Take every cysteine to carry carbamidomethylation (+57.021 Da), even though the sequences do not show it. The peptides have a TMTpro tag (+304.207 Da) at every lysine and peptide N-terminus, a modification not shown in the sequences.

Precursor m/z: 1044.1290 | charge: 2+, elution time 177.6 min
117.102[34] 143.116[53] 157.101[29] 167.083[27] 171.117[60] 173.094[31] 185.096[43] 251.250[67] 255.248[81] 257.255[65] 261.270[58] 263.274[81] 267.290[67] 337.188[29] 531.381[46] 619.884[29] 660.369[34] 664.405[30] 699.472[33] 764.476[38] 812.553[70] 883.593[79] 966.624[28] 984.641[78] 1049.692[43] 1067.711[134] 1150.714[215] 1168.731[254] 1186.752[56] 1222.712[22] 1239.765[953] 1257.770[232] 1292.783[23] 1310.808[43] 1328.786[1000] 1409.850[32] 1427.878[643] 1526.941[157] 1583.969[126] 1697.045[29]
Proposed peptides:
1. IIPAIATTTAAVVGLVCL: 99%
Molecular formula: C89[13C]7H168N20[15N]2O26S
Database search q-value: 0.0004
Protein match: Ubiquitin-like modifier-activating enzyme 1 (Uba1, G3IBG3)
Position in protein: 890-907
Protein's organism: Cricetulus griseus
Precursor neutral mass: 2086.243 Da
Ions assigned: b2 531.381, y6 660.369, b4 699.472, b5 812.553, b6 883.593, b7-H2O 966.624, b7 984.641, b9-H2O 1168.731, b10-H2O 1239.765, b10 1257.770, b11-H2O 1310.808, b12-H2O 1409.850, b12 1427.878, b13 1526.941, b14 1583.969, b15 1697.045

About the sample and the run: Species sampled: Cricetulus griseus. Sample details: run type: fraction series; strain: CHO-K1 GS; material: cells; extract: tryptic peptides, high pH reversed-phase fraction; fraction: fraction 4. Proteins were proteolysed with trypsin. For these measurements the instrument was timsTOF Pro.